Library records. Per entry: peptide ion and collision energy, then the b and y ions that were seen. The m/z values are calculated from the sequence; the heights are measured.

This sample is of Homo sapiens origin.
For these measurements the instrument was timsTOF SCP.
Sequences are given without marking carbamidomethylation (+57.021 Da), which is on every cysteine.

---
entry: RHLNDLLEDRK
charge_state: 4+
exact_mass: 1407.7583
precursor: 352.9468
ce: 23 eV
masses: [261.151,294.167,303.214,318.664,387.229,407.251,418.241,521.294,547.283,636.321,660.367,749.405]
heights: [100,29,24,70,51,26,80,34,67,39,42,39]
annotation: ["b4++","b2","y2","b5++","y6++","b3","y3","b4","y4","b5","y5","b6"]

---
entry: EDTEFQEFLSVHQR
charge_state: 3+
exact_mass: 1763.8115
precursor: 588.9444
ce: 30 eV
masses: [220.622,245.077,303.178,313.672,346.124,370.214,440.236,443.748,475.167,508.270,539.305,572.299,622.235,626.337,645.833,710.354,739.421,750.294,760.878,818.392,879.337,886.489,1015.532,1143.591]
heights: [45,26,40,41,43,78,46,100,38,56,43,68,50,70,44,41,61,18,47,35,22,35,11,11]
annotation: ["y3++","b2","y2","y5++","b3","y6++","y3","y7++","b4","y8++","y4","y9++","b5","y5","y10++","y11++","y6","b6","y12++","y13++","b7","y7","y8","y9"]

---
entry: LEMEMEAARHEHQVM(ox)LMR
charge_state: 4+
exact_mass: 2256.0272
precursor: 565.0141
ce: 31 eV
masses: [243.134,419.243,465.736,530.257,566.279,665.347,676.837,712.356,793.406,877.916,942.437]
heights: [41,46,83,68,71,33,100,95,37,84,62]
annotation: ["b2","y3","y7++","y8++","y4","y5","y10++","y11++","y6","y14++","y15++"]

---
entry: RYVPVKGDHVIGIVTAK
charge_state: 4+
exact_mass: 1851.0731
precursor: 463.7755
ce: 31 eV
masses: [218.150,319.198,320.172,372.232,400.742,418.266,419.240,458.256,526.785,576.320,588.372,615.361,619.367,661.372,701.456,717.914,743.456,800.478,915.505,1052.564]
heights: [73,94,72,4,62,46,73,61,66,59,30,100,7,9,18,37,19,33,44,29]
annotation: ["y2","y3","b2","b6++","b7++","y4","b3","b8++","b9++","b10++","y6","b5","y12++","b12++","y7","b13++","b6","b7","b8","b9"]

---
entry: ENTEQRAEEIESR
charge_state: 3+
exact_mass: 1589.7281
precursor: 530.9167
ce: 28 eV
masses: [262.151,317.164,391.194,495.254,504.278,559.283,602.242,623.805,633.320,674.329,731.350,762.363,833.400,1087.465]
heights: [31,36,28,30,41,100,26,45,24,54,31,39,20,11]
annotation: ["y2","y5++","y3","y8++","y4","y9++","b5","y10++","y5","y11++","y12++","y6","y7","b9"]

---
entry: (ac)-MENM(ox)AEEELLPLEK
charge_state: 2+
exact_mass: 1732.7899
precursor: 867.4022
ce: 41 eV
masses: [276.155,389.239,417.144,486.292,564.179,599.376,635.216,712.460,764.259,841.503,893.302,970.546,1022.344,1099.588,1135.428,1170.625,1317.661]
heights: [39,33,49,100,93,25,4,34,32,35,41,30,25,8,23,5,13]
annotation: ["y2","y3","b3","y4","b4","y5","b5","y6","b6","y7","b7","y8","b8","y9","b9","y10","y11"]

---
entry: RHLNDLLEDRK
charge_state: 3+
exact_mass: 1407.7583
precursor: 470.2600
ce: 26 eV
masses: [261.151,274.145,294.167,303.214,318.664,330.687,375.206,407.251,418.241,501.764,521.294,547.283,553.783,636.321,660.367,749.405,773.452,862.489,888.479,1002.521]
heights: [56,74,41,35,37,53,53,10,30,42,32,100,25,72,37,32,18,9,33,18]
annotation: ["b4++","y4++","b2","y2","b5++","y5++","b6++","b3","y3","y8++","b4","y4","b9++","b5","y5","b6","y6","b7","y7","y8"]

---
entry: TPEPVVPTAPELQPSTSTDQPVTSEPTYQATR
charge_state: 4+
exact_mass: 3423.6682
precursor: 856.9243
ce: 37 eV
masses: [418.717,623.340,638.326,675.338,836.426,892.477,965.469,1033.487]
heights: [100,72,51,47,46,32,36,54]
annotation: ["y7++","b6","y5","y12++","y7","b9","y8","y19++"]

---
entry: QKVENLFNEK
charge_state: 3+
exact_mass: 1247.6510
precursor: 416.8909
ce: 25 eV
masses: [269.137,276.155,390.198,485.272,537.267,599.315,650.351,764.394,893.436]
heights: [67,56,59,77,75,57,57,83,100]
annotation: ["y4++","y2","y3","b4","y4","b5","y5","y6","y7"]